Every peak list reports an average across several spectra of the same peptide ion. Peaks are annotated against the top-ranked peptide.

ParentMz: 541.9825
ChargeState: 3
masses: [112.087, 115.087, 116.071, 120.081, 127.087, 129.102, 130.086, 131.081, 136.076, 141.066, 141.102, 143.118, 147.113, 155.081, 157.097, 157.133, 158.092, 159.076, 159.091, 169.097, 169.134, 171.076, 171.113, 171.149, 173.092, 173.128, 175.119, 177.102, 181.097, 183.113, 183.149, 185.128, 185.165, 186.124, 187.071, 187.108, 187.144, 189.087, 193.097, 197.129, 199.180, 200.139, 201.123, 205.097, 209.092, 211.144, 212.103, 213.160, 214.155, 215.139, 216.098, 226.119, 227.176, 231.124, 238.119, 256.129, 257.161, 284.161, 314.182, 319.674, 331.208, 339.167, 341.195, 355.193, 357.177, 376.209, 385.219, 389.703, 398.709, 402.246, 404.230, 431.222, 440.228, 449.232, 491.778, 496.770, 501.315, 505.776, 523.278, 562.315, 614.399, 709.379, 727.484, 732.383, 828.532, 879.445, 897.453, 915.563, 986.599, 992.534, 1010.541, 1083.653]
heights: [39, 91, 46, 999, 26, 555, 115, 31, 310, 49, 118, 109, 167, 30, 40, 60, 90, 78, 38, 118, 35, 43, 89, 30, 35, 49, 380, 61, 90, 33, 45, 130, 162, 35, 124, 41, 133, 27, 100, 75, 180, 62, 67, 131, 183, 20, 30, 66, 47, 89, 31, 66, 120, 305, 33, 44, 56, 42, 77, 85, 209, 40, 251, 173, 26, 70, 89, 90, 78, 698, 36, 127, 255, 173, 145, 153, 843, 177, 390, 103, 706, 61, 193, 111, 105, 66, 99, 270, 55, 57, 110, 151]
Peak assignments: {"175.119": "y1+", "331.208": "y3+", "402.246": "y4+", "501.315": "y5+", "614.399": "y6+", "727.484": "y7+", "828.532": "y8+", "915.563": "y9+", "986.599": "y10+", "1083.653": "y11+", "205.097": "b2+", "404.230": "b4+", "319.674": "b6++", "709.379": "b7+", "355.193": "b7++", "398.709": "b8++", "897.453": "b9+", "449.232": "b9++", "1010.541": "b10+", "505.776": "b10++", "562.315": "b11++", "158.092": "y1-NH3+", "257.161": "y2-NH3+", "314.182": "y3-NH3+", "385.219": "y4-NH3+", "523.278": "b5-H2O+", "389.703": "b8-H2O++", "879.445": "b9-H2O+", "440.228": "b9-H2O++", "992.534": "b10-H2O+", "496.770": "b10-H2O++", "177.102": "a2+", "129.102": "internal GV-CO", "131.081": "internal AS-CO", "141.066": "internal AS-H2O", "141.102": "internal PA-CO", "143.118": "internal VA-CO", "157.097": "internal GV", "159.076": "internal AS", "169.097": "internal PA", "171.076": "internal ST-H2O", "171.113": "internal VA", "185.165": "internal LV-CO", "187.144": "internal TL-CO", "189.087": "internal ST", "197.129": "internal TL-H2O", "199.180": "internal LL-CO", "200.139": "internal AK", "213.160": "internal LV", "215.139": "internal TL", "227.176": "internal LL", "238.119": "internal PAS-H2O", "256.129": "internal PAS", "357.177": "internal PAST", "112.087": "R-NH3 immonium", "120.081": "F immonium"}
Leading candidate: FGAKHPASTLLVAGVR, high, 99%
PTMs: none; Theoretical neutral mass: 1622.9257 Da; Backbone bonds with an ion: 12 of 15; Protein match: Quinolinate synthase (nadA, P11458); Residues: 74-89

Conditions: In terms of species, the sample is from Escherichia coli. Fragmented using HCD.